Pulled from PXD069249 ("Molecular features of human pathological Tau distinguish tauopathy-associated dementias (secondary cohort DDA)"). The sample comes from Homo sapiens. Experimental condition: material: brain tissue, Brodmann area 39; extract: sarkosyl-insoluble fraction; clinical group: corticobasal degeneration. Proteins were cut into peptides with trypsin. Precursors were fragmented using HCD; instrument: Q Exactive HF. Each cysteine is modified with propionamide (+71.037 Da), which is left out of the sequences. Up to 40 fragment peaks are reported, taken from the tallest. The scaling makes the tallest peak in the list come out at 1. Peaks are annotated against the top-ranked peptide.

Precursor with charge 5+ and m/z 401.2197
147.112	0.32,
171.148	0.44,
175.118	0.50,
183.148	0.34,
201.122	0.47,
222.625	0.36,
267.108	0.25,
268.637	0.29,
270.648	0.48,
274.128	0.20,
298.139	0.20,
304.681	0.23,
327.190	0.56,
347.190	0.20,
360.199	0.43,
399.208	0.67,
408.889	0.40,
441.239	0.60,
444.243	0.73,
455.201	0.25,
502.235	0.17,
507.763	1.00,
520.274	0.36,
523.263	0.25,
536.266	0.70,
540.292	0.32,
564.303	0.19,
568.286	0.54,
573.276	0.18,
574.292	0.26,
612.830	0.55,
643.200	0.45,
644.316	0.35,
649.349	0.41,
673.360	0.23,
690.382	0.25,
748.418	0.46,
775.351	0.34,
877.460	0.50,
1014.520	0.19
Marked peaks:
- y1, 175.118
- y3, 399.208
- y4, 536.266
- y4^2, 268.637
- y5, 649.349
- y6, 748.418
- y7, 877.460
- y8, 1014.520
- y8^2, 507.763
- y9^2, 564.303
- y10^2, 612.830
- y10^3, 408.889
- y11^3, 441.239
- b4, 455.201
- b5, 568.286
- b3-H2O, 274.128
- a5, 540.292
- internal HE, 267.108
- internal PPIHE, 574.292
- internal PPIHEV, 673.360
Candidates:
1. GPHYLLPPIHEVIHSHR (99%)
Backbone bonds with an ion: 12 of 16
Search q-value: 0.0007
Precursor neutral mass: 2001.062 Da
Stretches of unproven order: G1-Y4, S15-H16